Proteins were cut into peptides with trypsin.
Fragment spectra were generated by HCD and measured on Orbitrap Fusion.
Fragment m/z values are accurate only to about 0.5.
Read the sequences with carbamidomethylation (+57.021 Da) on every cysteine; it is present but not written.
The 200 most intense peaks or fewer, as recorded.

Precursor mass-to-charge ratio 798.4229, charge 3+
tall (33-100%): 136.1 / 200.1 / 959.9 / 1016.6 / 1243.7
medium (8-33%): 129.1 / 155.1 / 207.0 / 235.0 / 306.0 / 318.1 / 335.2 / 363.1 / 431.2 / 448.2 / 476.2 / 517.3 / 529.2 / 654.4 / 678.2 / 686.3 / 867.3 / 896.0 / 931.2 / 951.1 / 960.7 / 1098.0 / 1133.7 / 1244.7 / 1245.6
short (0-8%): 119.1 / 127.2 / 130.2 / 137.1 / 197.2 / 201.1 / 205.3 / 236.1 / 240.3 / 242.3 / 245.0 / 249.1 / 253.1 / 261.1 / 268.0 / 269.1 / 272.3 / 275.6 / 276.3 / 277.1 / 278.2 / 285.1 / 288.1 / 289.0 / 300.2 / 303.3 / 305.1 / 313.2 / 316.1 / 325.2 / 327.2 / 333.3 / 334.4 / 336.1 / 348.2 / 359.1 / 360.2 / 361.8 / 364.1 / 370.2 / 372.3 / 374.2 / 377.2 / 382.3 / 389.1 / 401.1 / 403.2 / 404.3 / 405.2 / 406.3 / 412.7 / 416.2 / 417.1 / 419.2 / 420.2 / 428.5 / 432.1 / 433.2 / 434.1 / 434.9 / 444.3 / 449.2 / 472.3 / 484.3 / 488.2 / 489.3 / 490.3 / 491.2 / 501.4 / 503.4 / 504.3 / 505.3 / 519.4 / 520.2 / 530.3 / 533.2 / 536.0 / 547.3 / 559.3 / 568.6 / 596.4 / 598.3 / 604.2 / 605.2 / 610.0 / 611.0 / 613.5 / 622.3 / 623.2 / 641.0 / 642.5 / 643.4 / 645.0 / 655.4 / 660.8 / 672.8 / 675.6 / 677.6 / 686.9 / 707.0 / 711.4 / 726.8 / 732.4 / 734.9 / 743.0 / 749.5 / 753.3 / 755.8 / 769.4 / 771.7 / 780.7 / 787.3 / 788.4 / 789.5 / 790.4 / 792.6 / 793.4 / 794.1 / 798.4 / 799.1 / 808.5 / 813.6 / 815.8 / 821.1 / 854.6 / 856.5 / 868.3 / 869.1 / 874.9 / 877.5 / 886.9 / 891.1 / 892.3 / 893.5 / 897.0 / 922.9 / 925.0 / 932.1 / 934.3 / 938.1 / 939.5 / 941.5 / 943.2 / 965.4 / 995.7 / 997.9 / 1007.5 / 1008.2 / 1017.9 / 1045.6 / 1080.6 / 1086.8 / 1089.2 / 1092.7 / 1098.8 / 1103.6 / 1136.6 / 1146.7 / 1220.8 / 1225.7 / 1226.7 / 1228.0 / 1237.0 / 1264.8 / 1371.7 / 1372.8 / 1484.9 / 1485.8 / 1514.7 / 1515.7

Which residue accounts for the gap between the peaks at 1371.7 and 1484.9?
Observed 113.2, residue mass 113.1, matched to leucine or isoleucine (L/I).

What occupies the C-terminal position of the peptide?
K, that is, lysine.

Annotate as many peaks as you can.
404.3 [y4], 517.3 [y5], 654.4 [y6], 769.4 [y7], 1045.6 [y9], 1243.7 [y11], 1371.7 [y12], 686.3 [y12++], 1484.9 [y13], 867.3 [y15++], 896.0 [y16++], 931.2 [y17++], 959.9 [y18++], 1098.0 [y20++], 129.1 [b2], 200.1 [b3], 363.1 [b4], 476.2 [b5], 533.2 [b6], 808.5 [b9], 335.2 [a4], 448.2 [a5], 678.2 [y19+++ or y12-NH3++], 136.1 [immonium Y], 364.1 [b4 13C], 655.4 [y6 13C], 1244.7 [y11 13C], 1372.8 [y12 13C], 1485.8 [y13 13C]

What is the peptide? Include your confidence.
GAAYLGAGFTIKPTFEDHIGSLK (0.99)